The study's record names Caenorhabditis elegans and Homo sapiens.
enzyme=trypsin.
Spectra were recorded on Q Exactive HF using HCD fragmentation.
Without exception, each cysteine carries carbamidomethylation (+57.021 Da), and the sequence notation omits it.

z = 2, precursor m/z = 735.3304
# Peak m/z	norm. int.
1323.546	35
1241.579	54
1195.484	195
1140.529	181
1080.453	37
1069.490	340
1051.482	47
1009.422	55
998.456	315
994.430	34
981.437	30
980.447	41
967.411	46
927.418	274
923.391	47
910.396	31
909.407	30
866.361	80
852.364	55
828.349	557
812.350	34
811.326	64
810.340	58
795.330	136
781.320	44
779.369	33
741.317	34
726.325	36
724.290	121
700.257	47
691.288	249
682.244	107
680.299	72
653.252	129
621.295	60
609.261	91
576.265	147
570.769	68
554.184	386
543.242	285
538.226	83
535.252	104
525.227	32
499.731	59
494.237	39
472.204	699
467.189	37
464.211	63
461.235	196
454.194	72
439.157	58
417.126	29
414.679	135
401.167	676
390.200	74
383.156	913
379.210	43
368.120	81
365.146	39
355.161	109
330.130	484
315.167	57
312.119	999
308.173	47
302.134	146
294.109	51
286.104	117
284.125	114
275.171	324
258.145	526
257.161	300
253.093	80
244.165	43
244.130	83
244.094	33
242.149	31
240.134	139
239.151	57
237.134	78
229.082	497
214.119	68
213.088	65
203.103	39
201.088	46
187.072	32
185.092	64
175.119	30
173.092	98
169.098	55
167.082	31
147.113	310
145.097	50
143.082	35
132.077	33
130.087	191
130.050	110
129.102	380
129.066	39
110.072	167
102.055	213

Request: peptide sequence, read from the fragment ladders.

Neutral precursor mass: 1468.646 Da, from m/z 735.3304 at charge 2+.

y series from the C-terminal end, starting value H2O + H+ (19.018):
y1 147.113: +128.095 = K
y2 275.171: +128.058 = Q
y3 390.200: +115.029 = D
y4 461.235: +71.035 = A
y5 576.265: +115.030 = D
y6 691.288: +115.023 = D
y7 828.349: +137.061 = H
y8 927.418: +99.069 = V
y9 998.456: +71.038 = A
y10 1069.490: +71.034 = A
y11 1140.529: +71.039 = A
y12 1241.579: +101.050 = T
End of the y ladder to MH+: 228.07 = a gap that fits M + P, or N + N (order open)

Start at 1.007 (a proton) and follow the b series from the N-terminus:
b2 229.082: +228.075 = a gap that fits M + P, or N + N (order open)
b3 330.130: +101.048 = T
b4 401.167: +71.037 = A
b5 472.204: +71.037 = A
b6 543.242: +71.038 = A
b8 779.369: +236.127 = a gap that fits H + V (order open)
b10 1009.422: +230.053 = perhaps D + D
b11 1080.453: +71.031 = A
b12 1195.484: +115.031 = D
b13 1323.546: +128.062 = Q
From the final b ion to the whole peptide (MH+ minus water): 128.10 = K

Putting the steps together: {228.075}TAAAVHDDADQK. This is not a full sequence.

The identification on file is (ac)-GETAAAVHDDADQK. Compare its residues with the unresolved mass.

228.075 = (ac)-GE (calculated 228.075)
Its calculated mass is 1468.643 Da, and the precursor gives 1468.646.

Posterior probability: 99%
Ion assignments:
312.119 → b3-H2O
383.156 → b4-H2O
472.204 → b5
401.167 → b4
828.349 → y7
258.145 → y2-NH3
229.082 → b2
330.130 → b3
129.102 → y1-H2O
1069.490 → y10
275.171 → y2
998.456 → y9
147.113 → y1
257.161 → y2-H2O
543.242 → b6
927.418 → y8
691.288 → y6
102.055 → Imm-E
461.235 → y4
1195.484 → b12
130.087 → y1-NH3
1140.529 → y11
110.072 → Imm-H
576.265 → y5
302.134 → a3
414.679 → y7 2+
535.252 → y10 2+
173.092 → int(TA)
244.130 → int(TAA)
368.120 → int(HDD)
253.093 → int(HD)
237.134 → int(VH)
390.200 → y3
454.194 → b5-H2O
214.119 → int(AAA)
570.769 → y11 2+
811.326 → y7-NH3
464.211 → y8 2+
621.295 → y12 2+
499.731 → y9 2+
439.157 → int(HDDA)
810.340 → y7-H2O
315.167 → int(TAAA)
1009.422 → b10
1241.579 → y12
145.097 → int(TA-CO)
308.173 → int(AVH)
1051.482 → y10-H2O
201.088 → a2
379.210 → int(AAVH)
980.447 → y9-H2O
1080.453 → b11
467.189 → int(VHDD)
726.325 → prec-H2O 2+
1323.546 → b13
143.082 → int(AA)
779.369 → b8
244.094 → int(DQ)
187.072 → int(DA)
525.227 → b6-H2O
242.149 → int(AAV)
910.396 → y8-NH3
909.407 → y8-H2O
981.437 → y9-NH3
417.126 → int(DDAD)